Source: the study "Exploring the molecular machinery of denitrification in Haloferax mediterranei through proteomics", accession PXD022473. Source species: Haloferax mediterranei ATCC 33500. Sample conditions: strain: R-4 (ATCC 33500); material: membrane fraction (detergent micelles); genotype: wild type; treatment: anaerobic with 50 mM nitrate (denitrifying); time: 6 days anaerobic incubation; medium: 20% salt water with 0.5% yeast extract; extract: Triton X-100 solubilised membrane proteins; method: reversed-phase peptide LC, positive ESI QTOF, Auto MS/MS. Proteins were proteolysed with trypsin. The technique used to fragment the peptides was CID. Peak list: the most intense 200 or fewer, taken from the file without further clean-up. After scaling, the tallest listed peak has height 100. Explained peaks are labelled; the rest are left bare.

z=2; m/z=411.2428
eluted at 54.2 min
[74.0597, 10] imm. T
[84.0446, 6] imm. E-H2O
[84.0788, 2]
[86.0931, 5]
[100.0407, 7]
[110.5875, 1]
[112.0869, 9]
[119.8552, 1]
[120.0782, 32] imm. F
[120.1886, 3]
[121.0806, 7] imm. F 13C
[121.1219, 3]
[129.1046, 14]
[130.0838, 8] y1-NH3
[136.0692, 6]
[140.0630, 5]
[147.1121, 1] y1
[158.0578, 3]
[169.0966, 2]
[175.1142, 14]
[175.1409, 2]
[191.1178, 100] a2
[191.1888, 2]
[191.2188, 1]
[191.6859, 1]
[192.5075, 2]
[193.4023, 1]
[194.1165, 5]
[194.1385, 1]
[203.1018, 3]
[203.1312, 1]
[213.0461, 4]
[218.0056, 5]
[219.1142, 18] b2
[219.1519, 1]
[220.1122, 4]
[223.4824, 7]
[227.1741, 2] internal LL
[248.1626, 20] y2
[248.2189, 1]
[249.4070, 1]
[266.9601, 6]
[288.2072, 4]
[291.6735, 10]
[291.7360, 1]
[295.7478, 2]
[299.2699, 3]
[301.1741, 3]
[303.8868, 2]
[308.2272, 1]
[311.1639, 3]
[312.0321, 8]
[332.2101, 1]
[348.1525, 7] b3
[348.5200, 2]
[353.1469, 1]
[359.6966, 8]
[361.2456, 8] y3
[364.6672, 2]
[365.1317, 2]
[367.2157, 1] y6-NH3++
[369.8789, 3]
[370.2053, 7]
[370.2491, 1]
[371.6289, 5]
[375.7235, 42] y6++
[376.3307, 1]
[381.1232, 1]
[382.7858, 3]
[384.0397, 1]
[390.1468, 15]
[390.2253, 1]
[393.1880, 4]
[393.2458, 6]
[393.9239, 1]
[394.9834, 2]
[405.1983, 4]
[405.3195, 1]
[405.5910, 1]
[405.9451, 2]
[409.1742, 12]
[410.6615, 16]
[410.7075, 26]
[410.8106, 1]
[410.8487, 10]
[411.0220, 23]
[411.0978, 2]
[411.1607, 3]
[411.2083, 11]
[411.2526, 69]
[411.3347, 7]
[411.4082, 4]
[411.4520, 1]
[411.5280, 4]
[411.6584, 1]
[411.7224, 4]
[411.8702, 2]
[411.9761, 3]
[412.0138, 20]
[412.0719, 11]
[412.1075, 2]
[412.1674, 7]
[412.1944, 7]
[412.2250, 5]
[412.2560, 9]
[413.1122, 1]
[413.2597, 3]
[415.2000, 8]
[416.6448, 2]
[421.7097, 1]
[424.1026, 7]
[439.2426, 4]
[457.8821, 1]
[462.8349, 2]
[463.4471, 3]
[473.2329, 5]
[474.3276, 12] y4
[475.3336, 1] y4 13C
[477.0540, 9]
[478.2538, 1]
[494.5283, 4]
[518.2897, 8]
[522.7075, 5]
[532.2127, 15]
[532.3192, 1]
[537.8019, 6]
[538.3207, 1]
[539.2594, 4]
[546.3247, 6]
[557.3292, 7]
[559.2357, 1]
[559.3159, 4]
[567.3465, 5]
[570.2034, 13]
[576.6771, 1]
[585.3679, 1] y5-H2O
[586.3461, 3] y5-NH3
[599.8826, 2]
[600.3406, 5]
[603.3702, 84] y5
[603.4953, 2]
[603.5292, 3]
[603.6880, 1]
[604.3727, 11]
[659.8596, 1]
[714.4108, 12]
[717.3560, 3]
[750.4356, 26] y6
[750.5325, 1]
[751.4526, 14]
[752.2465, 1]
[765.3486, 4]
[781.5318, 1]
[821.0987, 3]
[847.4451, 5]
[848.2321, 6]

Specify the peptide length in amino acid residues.
The peptide is 7 residues long.

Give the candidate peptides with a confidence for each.
  AFELLTK: 0.99

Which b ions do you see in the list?
b2 and b3.